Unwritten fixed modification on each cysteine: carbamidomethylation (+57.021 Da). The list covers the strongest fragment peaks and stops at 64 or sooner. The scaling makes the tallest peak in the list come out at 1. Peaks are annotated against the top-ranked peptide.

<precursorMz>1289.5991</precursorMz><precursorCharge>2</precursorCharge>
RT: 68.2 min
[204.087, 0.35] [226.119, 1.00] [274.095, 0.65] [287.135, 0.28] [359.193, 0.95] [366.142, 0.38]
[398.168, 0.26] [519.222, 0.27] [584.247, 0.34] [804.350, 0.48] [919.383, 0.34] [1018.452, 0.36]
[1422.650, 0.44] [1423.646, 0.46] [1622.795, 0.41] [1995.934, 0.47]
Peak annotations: 226.119 -> int PQ, 359.193 -> y3, 398.168 -> b4, 519.222 -> y4, 584.247 -> b5, 804.350 -> y7, 919.383 -> y8, 1018.452 -> y9, 1422.650 -> y12, 1423.646 -> y12+i
Plausible peptides:
- DGPQWTDGVTVLQYVDGDLCPDK, fairly high, 90%
Elemental formula: C112H168N28O40S
Calculated mass: 2577.1693 Da
Error: +5.5 ppm
Explained intensity: 66%
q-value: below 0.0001
Protein match: Cation-independent mannose-6-phosphate receptor (Igf2r, Q07113)
Location: 1435-1457
Protein's organism: Mus musculus

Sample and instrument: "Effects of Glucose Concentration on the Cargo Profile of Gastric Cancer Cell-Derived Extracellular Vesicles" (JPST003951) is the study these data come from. Sample species: Mus musculus. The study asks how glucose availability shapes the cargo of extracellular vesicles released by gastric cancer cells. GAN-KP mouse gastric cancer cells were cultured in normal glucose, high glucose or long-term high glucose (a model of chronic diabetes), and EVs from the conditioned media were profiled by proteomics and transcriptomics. Recorded for this sample: strain: GAN-KP gastric cancer cells; material: extracellular vesicles from conditioned medium. Peptides were generated by digestion with trypsin. Spectrometer: Q Exactive.